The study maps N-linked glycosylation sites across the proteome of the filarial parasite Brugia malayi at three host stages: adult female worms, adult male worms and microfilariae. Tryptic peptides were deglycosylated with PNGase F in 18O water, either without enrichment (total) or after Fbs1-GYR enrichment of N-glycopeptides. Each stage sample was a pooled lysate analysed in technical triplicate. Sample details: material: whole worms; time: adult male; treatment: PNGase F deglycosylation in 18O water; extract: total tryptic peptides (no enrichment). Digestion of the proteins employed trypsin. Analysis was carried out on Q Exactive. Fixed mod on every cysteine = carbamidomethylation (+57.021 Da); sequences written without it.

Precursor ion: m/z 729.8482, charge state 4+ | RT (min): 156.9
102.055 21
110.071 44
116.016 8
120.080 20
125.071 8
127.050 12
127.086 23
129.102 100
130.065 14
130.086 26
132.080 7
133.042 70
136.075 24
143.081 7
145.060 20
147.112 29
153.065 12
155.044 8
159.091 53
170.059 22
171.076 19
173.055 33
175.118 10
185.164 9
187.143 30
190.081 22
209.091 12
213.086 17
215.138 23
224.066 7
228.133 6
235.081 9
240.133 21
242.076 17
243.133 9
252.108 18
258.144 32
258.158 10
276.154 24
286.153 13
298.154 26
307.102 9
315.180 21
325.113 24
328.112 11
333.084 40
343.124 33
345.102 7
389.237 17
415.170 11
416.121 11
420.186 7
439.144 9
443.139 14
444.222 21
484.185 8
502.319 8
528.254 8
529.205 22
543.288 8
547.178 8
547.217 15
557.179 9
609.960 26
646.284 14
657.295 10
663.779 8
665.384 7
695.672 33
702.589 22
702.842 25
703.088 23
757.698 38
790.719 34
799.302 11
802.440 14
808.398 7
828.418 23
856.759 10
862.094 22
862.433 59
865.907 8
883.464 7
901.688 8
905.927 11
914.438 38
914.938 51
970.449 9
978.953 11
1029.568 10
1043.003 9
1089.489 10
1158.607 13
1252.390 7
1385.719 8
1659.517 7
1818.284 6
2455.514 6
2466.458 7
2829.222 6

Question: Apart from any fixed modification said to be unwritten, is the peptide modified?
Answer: Yes, it carries deamidation on N1.

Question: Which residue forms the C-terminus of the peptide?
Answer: Lysine (K).

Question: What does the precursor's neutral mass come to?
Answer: Subtract 1.00728 from the m/z and multiply the result by 4: 2915.364 Da.

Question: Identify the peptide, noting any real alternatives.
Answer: N(+0.98)GCTLVWKEPDDDGGIEINHYIIEK
Confidence: firm, 98%
Also possible: none

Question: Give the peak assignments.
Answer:
- 147.112: y1 +K
- 276.154: y2 +E
- 389.237: y3 +I
- 502.319: y4 +I
- 665.384: y5 +Y
- 802.440: y6 +H
- 1029.568: y8 +IN
- 1158.607: y9 +E
- 808.398: y14^2+
- 865.907: y15^2+ +D
- 914.438: y16^2+ +P
- 609.960: y16^3+
- 978.953: y17^2+ +E
- 1043.003: y18^2+ +K
- 695.672: y18^3+
- 757.698: y19^3+ +W
- 790.719: y20^3+ +V
- 828.418: y21^3+ +L
- 862.094: y22^3+ +T
- 173.055: b2 +N(+0.98)G
- 333.084: b3 +C
- 547.217: b5 +TL
- 646.284: b6 +V
- 1089.489: b9 +WKE
- 129.102: y1-18
- 130.086: y1-17
- 258.144: y2-18
- 905.927: y16-17^2+
- 970.449: y17-17^2+
- 155.044: b2-18
- 416.121: b4-18
- 529.205: b5-18
- 145.060: a2
- 187.143: internal-TL-28
- 213.086: internal-PD
- 215.138: internal-TL
- 228.133: internal-IN
- 243.133: internal-IE
- 252.108: internal-NH
- 258.158: internal-VW-28
- 286.153: internal-VW
- 315.180: internal-WK
- 328.112: internal-PDD
- 345.102: internal-DDGG
- 415.170: internal-NHY
- 443.139: internal-PDDD
- 444.222: internal-WKE
- 528.254: internal-INHY
- 543.288: internal-VWKE
- 557.179: internal-PDDDGG
- 102.055: E immonium
- 110.071: H immonium
- 133.042: C(cam) immonium
- 136.075: Y immonium
- 159.091: W immonium
- 862.433: y22^3+ isotope
- 914.938: y16^2+ isotope

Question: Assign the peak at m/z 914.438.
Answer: The identity of the m/z 914.438 peak is y16^2+: the last 16 residues (PDDDGGIEINHYIIEK), charge 2+.

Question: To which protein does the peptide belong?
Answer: non-specific serine/threonine protein kinase (bma-unc-22, A0A0K0JSP5), residues 2981 to 3005.

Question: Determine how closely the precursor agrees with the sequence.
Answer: Using the theoretical m/z of 729.8485, one obtains an error of -0.4 ppm.

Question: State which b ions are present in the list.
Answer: b2, b3, b5, b6 and b9.